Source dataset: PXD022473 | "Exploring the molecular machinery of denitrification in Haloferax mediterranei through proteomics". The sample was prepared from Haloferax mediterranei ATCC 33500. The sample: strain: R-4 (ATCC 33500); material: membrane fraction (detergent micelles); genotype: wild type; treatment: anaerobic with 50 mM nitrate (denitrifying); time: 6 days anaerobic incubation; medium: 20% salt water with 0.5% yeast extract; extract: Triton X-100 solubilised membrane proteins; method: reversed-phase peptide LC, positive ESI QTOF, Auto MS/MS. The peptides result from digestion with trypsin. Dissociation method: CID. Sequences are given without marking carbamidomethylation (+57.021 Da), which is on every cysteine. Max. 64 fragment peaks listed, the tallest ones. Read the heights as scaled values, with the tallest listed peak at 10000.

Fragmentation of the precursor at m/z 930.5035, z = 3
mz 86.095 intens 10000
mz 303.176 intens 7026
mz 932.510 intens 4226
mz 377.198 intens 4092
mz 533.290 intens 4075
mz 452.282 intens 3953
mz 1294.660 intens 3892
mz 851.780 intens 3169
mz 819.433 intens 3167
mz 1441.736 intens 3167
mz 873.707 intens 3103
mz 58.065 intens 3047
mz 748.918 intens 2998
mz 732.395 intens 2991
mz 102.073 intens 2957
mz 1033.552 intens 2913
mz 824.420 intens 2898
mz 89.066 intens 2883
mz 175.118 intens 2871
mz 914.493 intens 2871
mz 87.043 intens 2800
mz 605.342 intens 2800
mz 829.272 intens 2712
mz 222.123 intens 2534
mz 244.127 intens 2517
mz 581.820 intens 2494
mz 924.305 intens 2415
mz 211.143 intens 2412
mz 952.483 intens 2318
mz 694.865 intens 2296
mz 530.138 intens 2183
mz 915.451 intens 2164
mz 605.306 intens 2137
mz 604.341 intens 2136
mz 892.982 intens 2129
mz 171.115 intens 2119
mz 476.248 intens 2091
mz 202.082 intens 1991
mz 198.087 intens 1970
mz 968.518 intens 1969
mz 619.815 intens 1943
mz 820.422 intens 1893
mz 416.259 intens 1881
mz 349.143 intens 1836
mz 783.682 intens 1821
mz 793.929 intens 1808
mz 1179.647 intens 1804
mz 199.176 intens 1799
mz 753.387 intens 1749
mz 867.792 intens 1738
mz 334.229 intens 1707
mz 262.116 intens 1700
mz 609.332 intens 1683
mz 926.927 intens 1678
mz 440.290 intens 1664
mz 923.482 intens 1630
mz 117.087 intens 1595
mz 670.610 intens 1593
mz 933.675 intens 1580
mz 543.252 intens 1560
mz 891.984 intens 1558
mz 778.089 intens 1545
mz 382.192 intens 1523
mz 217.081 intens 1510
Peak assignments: immonium L/I 86.095; b2 171.115; y1 175.118; internal-FGG 262.116; y2 303.176; y3 416.259; b5 452.282; y10-H2O^2+ 581.820; y5 604.341; y6 732.395; y7 819.433; b8 824.420; y8-H2O 914.493; b9 923.482; y8 932.510; y9 1033.552; y12 1294.660; y13 1441.736
Sequences that fit:
1. AVPLAGEWVAQLLFGGFTLSQSTLQR | 99%
PTMs: none; Formula: C129H201N33O36; Bonds covered: 14 of 25; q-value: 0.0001; Species: Haloferax mediterranei; Observed mass: 2788.489 Da